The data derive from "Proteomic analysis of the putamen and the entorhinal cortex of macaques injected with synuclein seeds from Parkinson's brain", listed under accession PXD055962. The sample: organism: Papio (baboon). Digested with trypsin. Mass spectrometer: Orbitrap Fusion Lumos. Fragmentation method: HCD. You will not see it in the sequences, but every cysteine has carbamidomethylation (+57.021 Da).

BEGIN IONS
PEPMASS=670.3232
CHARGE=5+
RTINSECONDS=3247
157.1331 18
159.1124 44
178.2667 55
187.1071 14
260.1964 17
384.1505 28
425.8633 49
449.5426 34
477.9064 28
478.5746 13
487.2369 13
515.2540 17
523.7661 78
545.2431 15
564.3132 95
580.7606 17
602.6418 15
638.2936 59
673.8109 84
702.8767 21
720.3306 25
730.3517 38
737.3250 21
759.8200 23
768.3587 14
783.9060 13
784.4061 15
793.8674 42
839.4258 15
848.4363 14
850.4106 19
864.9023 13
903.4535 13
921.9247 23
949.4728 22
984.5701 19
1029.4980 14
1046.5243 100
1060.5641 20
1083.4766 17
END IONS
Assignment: no reliable match
Observed mass: 3346.580 Da